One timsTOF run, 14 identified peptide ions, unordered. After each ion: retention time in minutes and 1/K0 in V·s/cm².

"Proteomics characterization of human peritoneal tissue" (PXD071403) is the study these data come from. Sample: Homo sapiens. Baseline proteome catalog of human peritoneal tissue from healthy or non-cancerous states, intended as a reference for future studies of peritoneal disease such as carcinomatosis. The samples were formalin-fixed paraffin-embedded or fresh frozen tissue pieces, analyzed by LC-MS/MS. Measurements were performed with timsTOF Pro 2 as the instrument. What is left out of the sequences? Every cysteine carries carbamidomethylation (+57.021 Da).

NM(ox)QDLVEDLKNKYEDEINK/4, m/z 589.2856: 28.7 min, 1/K0 0.809
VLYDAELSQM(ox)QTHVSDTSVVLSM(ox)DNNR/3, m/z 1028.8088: 24.0 min, 1/K0 1.192
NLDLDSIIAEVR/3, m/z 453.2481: 36.5 min, 1/K0 0.772
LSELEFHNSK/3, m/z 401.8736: 12.6 min, 1/K0 0.713
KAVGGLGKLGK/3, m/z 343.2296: 7.2 min, 1/K0 0.699
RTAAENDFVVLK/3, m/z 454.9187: 17.5 min, 1/K0 0.767
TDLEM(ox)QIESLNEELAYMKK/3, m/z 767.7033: 35.7 min, 1/K0 0.950
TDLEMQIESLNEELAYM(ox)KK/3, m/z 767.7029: 32.9 min, 1/K0 0.939
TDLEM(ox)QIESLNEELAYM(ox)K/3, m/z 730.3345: 36.0 min, 1/K0 0.926
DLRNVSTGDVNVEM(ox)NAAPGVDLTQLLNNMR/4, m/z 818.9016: 37.2 min, 1/K0 0.987
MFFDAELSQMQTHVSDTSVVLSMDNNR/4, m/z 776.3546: 36.0 min, 1/K0 1.014
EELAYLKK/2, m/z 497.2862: 11.2 min, 1/K0 0.823
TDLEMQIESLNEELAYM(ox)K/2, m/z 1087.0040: 35.8 min, 1/K0 1.189
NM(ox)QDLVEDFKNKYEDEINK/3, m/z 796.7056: 27.8 min, 1/K0 0.945